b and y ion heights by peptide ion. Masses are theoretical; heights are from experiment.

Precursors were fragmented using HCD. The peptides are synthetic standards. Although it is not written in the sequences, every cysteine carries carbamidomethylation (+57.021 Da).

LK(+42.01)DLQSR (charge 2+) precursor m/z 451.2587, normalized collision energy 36
175.119:150[y1] 262.151:90[y2] 284.197:70[b2] 390.210:120[y3] 394.717:30[y6^2+]
399.224:110[b3] 503.294:519[y4] 618.321:999[y5] 788.426:460[y6]

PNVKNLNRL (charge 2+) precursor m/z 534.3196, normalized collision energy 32
132.102:320[y1] 212.103:999[b2] 288.203:30[y2] 311.171:300[b3] 379.238:150[y6^2+]
402.246:90[y3] 428.772:80[y7^2+] 439.266:40[b4] 468.772:110[b8^2+] 485.793:390[y8^2+]
515.330:190[y4] 553.309:30[b5] 629.373:809[y5] 666.393:30[b6] 757.468:859[y6]
856.536:579[y7] 970.579:280[y8]

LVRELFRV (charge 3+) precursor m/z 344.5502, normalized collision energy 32
118.086:20[y1] 274.187:30[y2] 369.261:20[b3] 410.245:999[y6^2+] 421.256:100[y3]
459.780:400[y7^2+] 498.303:70[b4] 534.340:40[y4] 663.382:100[y5]

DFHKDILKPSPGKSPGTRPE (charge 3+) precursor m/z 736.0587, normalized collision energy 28
148.060:112[y1] 245.113:162[y2] 400.162:625[b3] 499.277:75[b8^2+] 513.272:800[y10^2+]
528.257:275[b4] 547.803:112[b9^2+] 556.788:125[y11^2+] 591.319:200[b10^2+] 605.315:875[y12^2+]
643.283:250[b5] 656.336:700[y6] 669.362:375[y13^2+] 725.904:150[y14^2+] 732.404:337[b13^2+]
743.368:662[y7] 756.367:287[b6] 775.920:200[b14^2+] 782.446:262[y15^2+] 839.960:999[y16^2+]
869.452:387[b7] 871.463:112[y8] 904.007:875[y17^2+] 928.485:150[y9] 972.537:125[y18^2+]
997.547:212[b8] 1025.537:350[y10] 1112.569:87[y11] 1181.631:100[b10] 1209.622:387[y12]

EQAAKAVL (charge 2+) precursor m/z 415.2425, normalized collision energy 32
132.102:999[y1] 231.170:250[y2] 258.108:90[b2] 329.146:60[b3] 349.695:60[b7^2+]
430.302:200[y4] 501.340:210[y5] 572.377:160[y6] 599.315:90[b6] 698.383:50[b7]

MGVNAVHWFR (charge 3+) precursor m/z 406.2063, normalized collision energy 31
175.119:220[y1] 189.069:130[b2] 322.187:190[y2] 323.166:380[y4^2+] 372.701:90[y5^2+]
408.219:60[y6^2+] 448.216:50[b8^2+] 465.241:250[y7^2+] 473.218:20[b5] 508.267:599[y3]
514.775:30[y8^2+] 543.286:100[y9^2+] 645.326:999[y4] 744.394:380[y5] 815.431:280[y6]
929.474:450[y7]

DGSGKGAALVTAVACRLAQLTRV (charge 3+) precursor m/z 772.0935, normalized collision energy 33
118.086:31[y1] 173.056:16[b2] 317.109:31[b4] 445.204:47[b5] 502.226:31[b6]
573.263:47[b7] 679.390:16[y12^2+] 687.415:16[y6] 729.914:125[y13^2+] 779.448:187[y14^2+]
800.499:16[y7] 835.990:172[y15^2+] 871.509:281[y16^2+] 907.027:203[y17^2+] 935.538:999[y18^2+]
999.586:78[y19^2+] 1028.096:62[y20^2+] 1100.123:16[y22^2+]

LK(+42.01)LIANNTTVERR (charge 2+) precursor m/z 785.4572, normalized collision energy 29
175.119:470[y1] 284.197:999[b2] 331.220:679[y2] 397.281:879[b3] 510.365:60[b4]
587.320:70[y10^2+] 643.862:230[y11^2+] 728.915:100[y12^2+] 875.469:70[y7] 910.536:90[b8]
989.512:60[y8] 1060.549:110[y9] 1173.633:100[y10] 1239.694:110[b11] 1395.795:110[b12]

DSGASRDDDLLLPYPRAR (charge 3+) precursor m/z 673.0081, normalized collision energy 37
175.119:156[y1] 203.066:72[b2] 246.156:48[y2] 250.159:84[y4^2+] 260.088:48[b3]
331.125:48[b4] 331.690:36[y5^2+] 380.217:734[y6^2+] 436.759:205[y7^2+] 460.173:60[b9^2+]
493.301:60[y8^2+] 499.310:205[y4] 516.715:36[b10^2+] 549.843:337[y9^2+] 574.258:48[b6]
607.356:132[y10^2+] 662.373:108[y5] 664.870:84[y11^2+] 689.285:72[b7] 722.383:108[y12^2+]
759.426:999[y6] 804.312:241[b8] 872.510:132[y7] 886.434:36[b16^2+] 919.339:927[b9]
1032.423:554[b10] 1145.507:433[b11] 1258.591:96[b12]

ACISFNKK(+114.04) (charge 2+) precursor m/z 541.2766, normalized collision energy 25
232.075:869[b2] 261.156:50[y1] 345.159:180[b3] 389.251:50[y2] 425.743:50[y6^2+]
432.191:60[b4] 503.294:140[y3] 505.758:150[y7^2+] 650.362:220[y4] 693.302:10[b6]
737.394:999[y5] 821.397:10[b7] 850.478:809[y6]

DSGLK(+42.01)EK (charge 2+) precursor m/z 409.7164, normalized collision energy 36
147.113:569[y1] 203.066:220[b2] 276.155:350[y2] 446.261:999[y3] 559.345:210[y4]
616.366:569[y5] 703.398:60[y6]

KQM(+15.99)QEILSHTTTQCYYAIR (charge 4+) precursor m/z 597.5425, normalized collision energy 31
175.119:180[y1] 257.161:10[b2] 261.655:50[y4^2+] 288.203:100[y2] 331.152:60[b5^2+]
343.187:20[y5^2+] 359.240:450[y3] 371.190:20[b9^3+] 387.694:10[b6^2+] 404.196:10[b3]
423.202:60[y6^2+] 522.303:999[y4] 532.255:50[b4] 538.596:10[y13^3+] 556.282:20[b9^2+]
568.268:70[b14^3+] 606.806:80[b10^2+] 657.330:110[b11^2+] 661.297:140[b5] 685.367:509[y5]
707.853:180[b12^2+] 771.883:230[b13^2+] 774.381:100[b6] 807.391:80[y13^2+] 845.397:280[y6]
851.898:130[b14^2+] 887.466:40[b7] 933.430:50[b15^2+] 973.456:20[y7] 974.498:30[b8]
1074.504:20[y8]

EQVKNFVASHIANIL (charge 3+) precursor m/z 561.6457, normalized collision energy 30
132.102:440[y1] 245.186:110[y2] 258.108:140[b2] 340.708:10[y6^2+] 357.177:390[b3]
359.229:60[y3] 373.695:10[b6^2+] 419.743:20[y8^2+] 430.266:120[y4] 469.277:10[y9^2+]
485.272:160[b4] 502.264:20[b9^2+] 543.350:300[y5] 570.793:350[b10^2+] 599.315:70[b5]
627.336:250[b11^2+] 662.854:320[b12^2+] 680.409:380[y6] 719.875:999[b13^2+] 746.383:60[b6]
767.441:999[y7] 776.418:230[b14^2+] 838.478:719[y8] 845.452:30[b7] 916.489:30[b8]
937.547:60[y9] 1003.521:40[b9] 1140.580:30[b10]